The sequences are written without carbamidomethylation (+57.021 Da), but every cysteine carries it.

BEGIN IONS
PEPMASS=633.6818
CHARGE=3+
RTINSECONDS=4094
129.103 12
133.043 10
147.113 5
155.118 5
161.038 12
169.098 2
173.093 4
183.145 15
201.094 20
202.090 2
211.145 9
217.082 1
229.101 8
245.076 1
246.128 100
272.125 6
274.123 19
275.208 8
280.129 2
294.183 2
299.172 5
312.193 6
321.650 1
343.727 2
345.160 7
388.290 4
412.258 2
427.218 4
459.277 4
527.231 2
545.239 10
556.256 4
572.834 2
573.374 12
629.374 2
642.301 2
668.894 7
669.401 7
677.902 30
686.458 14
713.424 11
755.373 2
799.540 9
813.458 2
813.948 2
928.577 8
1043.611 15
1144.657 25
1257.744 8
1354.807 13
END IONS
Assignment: CIAEAPLTDELINALKK [0.99]
Calculated monoisotopic mass: 1898.0183 Da; Backbone bonds with an ion: 14 of 16; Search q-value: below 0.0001; Protein match: Invasion associated locus B family protein (BruAb2_0649, Q577X4); Precursor neutral mass: 1898.024 Da; Residues the ladder does not order: C1-I2, N13-A14
Peaks accounted for: 246.128 [a2], 677.902 [y12++], 1144.657 [y10], 274.123 [b2], 1043.611 [y9], 686.458 [y6], 1354.807 [y12], 129.103 [y1-H2O], 573.374 [y5], 713.424 [y13++], 545.239 [b5], 133.043 [a1], 799.540 [y7], 211.145 [int. PL], 928.577 [y8], 275.208 [y2], 1257.744 [y11], 669.401 [y12-H2O++ iso1], 345.160 [b3], 668.894 [y12-H2O++], 312.193 [int. PLT], 272.125 [int. AEA], 299.172 [int. INA], 147.113 [y1], 427.218 [int. PLTD], 388.290 [y3], 813.458 [y15++], 572.834 [y10++], 755.373 [b7], 169.098 [int. AP], 527.231 [b5-H2O], 629.374 [y11++], 294.183 [int. PLT-H2O], 412.258 [int. LINA], 642.301 [b6], 343.727 [y6++], 245.076 [int. DE], 217.082 [int. TD]

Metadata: The sample comes from Brucella abortus. The sample: strain: 104-M; material: cells. The proteins underwent trypsin digestion. The experiment used Q Exactive as its mass spectrometer.